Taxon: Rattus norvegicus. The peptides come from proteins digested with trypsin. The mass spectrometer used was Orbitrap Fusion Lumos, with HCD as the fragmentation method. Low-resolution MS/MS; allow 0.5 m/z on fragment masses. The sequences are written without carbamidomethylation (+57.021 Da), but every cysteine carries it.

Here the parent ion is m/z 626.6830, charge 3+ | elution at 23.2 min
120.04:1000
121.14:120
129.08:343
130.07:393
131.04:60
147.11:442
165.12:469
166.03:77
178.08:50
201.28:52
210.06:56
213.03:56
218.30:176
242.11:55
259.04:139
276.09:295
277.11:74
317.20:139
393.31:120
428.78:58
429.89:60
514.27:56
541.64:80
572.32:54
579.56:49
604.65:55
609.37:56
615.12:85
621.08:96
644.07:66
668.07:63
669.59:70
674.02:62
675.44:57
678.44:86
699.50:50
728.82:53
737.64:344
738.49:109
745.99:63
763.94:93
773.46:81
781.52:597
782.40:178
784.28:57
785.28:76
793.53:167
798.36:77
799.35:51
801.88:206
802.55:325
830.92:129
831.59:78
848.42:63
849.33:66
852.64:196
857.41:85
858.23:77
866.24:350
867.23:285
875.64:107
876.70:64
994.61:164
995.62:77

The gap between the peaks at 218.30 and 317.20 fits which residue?
With a residue mass of 99.07, valine (V) matches the gap of 98.90.

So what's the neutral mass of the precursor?
The value is 1877.027 Da, the product of (m/z − 1.00728) and 3.

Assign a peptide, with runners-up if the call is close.
FQEHSRVPVIRPDVAK (0.99)

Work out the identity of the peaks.
120.04 = imm. F; 781.52 = b_13(2+); 147.11 = y_1; 130.07 = y_1-17; 866.24 = y_15(2+); 737.64 = y_13(2+); 129.08 = y_1-18; 276.09 = b_2; 801.88 = y_14(2+); 218.30 = y_2; 994.61 = y_9; 259.04 = b_2-17; 317.20 = y_3; 830.92 = b_14(2+); 393.31 = b_6(2+); 798.36 = y_7; 995.62 = y_9 13C; 785.28 = b_6; 675.44 = b_11(2+); 514.27 = a_4; 799.35 = y_7 13C

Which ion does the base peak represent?
The ion at m/z 120.04 is imm. F, corresponding to the immonium ion of phenylalanine.